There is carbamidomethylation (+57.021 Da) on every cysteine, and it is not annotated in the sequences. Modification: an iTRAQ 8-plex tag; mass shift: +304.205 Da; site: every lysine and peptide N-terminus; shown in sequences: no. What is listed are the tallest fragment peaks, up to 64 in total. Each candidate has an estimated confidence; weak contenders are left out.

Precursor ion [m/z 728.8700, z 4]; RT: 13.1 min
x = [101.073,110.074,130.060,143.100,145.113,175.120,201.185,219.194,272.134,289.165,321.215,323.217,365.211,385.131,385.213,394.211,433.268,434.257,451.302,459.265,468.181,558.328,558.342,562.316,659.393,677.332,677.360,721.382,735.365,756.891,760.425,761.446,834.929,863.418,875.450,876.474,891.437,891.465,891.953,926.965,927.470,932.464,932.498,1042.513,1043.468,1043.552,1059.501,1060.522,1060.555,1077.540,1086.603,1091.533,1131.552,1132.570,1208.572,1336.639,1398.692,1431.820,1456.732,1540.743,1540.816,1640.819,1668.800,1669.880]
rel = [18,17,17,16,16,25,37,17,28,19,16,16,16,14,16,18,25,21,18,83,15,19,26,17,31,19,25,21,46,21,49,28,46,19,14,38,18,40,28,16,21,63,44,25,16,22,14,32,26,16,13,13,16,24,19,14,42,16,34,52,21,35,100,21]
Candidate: QEDGEGRPPQAAQLAQGDTTVGINR
Probability: 0.99
Alternative assignments: none close
Mods: only the fixed ones
Chemical formula: C113[13C]7H198N39[15N]O44
Monoisotopic mass: 2911.4691 Da
Precursor error: -6.2 ppm
Explained intensity: 56%
Bonds covered: 18 of 24
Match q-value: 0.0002
Measured neutral mass: 2911.451 Da
Order not shown by the fragments: G4-E5, G6-Q10, G22-I23
Explained peaks: y1 (175.12) | y2-NH3 (272.13) | y2 (289.17) | y3-NH3 (385.21) | b1 (433.27) | y4 (459.27) | y5 (558.34) | b2 (562.32) | y6 (659.39) | b3 (677.33) | b11(2+) (735.37) | y7 (760.43) | b13(2+) (834.93) | b5 (863.42) | y8 (875.45) | b14(2+) (891.47) | b15(2+) (926.97) | b15(2+) isotope (927.47) | y9 (932.46) | y10-H2O (1042.51) | b7-NH3 (1059.50) | y10 (1060.52) | b10 (1398.69) | precursor(2+) (1456.73) | b12 (1540.74) | a13 (1640.82) | b13 (1668.80)

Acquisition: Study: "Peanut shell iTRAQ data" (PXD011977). Source species: Arachis hypogaea. Cleavage enzyme: trypsin. Run on TripleTOF 5600.